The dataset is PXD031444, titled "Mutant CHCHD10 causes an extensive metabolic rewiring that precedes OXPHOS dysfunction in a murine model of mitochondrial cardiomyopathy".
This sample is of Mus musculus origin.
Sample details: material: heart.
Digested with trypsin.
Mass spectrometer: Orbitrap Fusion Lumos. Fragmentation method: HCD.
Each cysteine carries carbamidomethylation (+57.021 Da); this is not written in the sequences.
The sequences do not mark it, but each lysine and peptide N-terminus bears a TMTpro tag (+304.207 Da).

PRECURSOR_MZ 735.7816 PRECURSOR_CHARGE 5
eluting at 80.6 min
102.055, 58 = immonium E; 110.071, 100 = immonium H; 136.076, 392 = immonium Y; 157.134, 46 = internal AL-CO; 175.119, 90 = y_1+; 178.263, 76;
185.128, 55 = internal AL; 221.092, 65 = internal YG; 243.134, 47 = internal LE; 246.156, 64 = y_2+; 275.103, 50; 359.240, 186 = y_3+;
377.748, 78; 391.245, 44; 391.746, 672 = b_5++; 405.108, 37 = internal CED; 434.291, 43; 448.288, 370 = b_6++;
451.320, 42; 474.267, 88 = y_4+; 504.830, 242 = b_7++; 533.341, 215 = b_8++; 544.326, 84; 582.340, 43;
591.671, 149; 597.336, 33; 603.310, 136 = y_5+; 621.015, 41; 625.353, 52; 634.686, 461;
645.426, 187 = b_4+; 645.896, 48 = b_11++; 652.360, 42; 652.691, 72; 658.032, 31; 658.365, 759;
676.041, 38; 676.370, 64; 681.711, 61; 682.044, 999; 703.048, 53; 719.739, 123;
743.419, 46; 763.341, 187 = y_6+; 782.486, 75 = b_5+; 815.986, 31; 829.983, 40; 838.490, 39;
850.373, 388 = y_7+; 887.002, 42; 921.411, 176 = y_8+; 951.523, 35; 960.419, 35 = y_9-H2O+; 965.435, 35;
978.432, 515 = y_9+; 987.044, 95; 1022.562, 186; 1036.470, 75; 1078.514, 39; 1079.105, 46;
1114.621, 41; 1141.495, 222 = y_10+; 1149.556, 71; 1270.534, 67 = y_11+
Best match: VLGAHILGPGAGEM[Oxidation]VNEAALALEYGASCEDIAR (high)
Chemical formula: C152[13C]7H257N41[15N]2O52S2
Monoisotopic mass: 3673.8405 Da
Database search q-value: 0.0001
Protein match: Dihydrolipoyl dehydrogenase, mitochondrial (Dld, O08749)
Protein positions: 450-482
Precursor neutral mass: 3673.872 Da
Order not fixed by the main ion series: V1-A4, P9-A11, G12-L22